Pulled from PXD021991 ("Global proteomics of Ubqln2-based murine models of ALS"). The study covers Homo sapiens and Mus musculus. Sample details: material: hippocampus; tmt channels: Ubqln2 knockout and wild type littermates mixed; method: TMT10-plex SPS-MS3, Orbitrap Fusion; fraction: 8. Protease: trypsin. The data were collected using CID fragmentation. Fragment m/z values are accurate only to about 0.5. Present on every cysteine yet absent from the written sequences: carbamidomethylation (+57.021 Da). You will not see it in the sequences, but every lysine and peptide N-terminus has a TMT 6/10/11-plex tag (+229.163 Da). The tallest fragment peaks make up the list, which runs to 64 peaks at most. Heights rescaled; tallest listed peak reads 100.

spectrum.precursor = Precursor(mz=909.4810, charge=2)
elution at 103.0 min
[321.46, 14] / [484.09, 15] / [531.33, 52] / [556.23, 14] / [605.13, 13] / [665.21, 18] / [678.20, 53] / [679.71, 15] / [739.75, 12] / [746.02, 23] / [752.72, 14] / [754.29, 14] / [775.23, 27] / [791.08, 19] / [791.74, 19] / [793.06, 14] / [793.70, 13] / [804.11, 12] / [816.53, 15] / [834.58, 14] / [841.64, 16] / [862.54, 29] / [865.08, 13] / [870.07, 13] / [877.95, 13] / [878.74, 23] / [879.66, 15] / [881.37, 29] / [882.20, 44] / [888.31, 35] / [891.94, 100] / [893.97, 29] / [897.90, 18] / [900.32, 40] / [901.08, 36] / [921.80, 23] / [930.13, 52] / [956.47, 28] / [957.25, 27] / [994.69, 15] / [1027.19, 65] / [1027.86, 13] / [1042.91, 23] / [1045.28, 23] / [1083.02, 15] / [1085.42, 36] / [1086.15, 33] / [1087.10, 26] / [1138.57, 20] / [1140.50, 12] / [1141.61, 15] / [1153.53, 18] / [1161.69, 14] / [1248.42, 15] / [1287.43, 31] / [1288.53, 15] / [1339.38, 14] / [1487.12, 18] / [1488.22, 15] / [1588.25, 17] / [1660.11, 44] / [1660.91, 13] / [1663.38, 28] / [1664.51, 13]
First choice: TAEFLAYQCEK - secure
PTMs: only the fixed ones | Error: +2.2 ppm | Cleavages seen: 5 of 10 | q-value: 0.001 | Precursor neutral mass: 1816.947 Da | Order taken from the database: T1-E3, Y7-Q8, C9-K11
Peak annotations: b3 531.33 | y3 665.21 | b4 678.20 | y4-H2O 775.23 | b6 862.54 | p-H2O++ 900.32 | y5 956.47 | y6 1027.19 | y7 1140.50 | b8 1153.53 | y8 1287.43 | y8 isotope 1288.53